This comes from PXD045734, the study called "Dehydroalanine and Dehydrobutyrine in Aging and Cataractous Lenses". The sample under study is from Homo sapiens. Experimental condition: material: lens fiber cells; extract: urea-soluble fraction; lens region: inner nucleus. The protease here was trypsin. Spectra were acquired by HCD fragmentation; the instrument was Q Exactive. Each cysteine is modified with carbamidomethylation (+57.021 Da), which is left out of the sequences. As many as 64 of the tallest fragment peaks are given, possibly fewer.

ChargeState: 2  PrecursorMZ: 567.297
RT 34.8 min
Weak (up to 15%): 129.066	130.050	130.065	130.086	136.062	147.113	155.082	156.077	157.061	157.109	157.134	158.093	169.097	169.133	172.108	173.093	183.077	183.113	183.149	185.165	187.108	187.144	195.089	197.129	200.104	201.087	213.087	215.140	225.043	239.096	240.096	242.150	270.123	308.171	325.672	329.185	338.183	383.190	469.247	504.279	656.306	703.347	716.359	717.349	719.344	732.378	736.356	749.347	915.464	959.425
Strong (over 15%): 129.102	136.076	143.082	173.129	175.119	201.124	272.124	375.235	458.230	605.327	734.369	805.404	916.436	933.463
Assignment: SLQATESELR, probability 0.90; else SLQAETSELR, probability 0.05
Mods: none
Explained intensity: 57%
Bonds covered: 6 of 9
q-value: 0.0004
Neutral mass: 1132.579 Da
Stretches of unproven order: S1-L2, T5-E6, E8-L9
What each peak is for the leading candidate: 155.08 AT-H2O internal; 157.11 y1-H2O; 158.09 y1-NH3; 172.11 QA-CO internal; 173.09 AT internal; 173.13 a2; 175.12 y1; 183.11 b2-H2O; 200.10 QA internal; 201.12 b2; 242.15 LQ internal; 329.19 b3; 383.19 b4-NH3; 458.23 y8-H2O++; 504.28 y4; 716.36 y6-H2O; 717.35 b7; 734.37 y6; 805.40 y7; 916.44 y8-NH3; 933.46 y8